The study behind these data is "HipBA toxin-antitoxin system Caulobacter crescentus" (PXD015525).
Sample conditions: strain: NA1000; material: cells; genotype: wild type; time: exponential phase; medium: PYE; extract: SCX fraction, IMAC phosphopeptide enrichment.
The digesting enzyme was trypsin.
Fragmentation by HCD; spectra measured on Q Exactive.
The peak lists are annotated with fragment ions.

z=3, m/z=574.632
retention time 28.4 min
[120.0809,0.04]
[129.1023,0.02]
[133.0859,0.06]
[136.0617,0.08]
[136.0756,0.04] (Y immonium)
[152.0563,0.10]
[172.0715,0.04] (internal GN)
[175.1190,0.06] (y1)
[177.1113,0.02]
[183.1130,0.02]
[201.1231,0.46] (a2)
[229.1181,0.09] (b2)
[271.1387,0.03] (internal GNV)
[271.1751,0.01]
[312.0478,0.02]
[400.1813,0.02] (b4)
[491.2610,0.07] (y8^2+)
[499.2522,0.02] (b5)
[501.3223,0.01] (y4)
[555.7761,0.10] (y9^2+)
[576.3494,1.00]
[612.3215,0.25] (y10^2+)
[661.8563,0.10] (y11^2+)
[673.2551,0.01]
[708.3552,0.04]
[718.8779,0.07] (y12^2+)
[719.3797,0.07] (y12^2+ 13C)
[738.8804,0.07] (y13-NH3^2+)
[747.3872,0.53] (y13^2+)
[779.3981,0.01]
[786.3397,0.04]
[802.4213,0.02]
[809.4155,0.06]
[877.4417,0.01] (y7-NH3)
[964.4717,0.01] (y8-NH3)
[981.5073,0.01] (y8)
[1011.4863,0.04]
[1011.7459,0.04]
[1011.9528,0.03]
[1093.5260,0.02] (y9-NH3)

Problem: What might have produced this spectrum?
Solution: DLGNVIESYTEVARR [almost certain, 99%]

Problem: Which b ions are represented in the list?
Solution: b2, b4 and b5.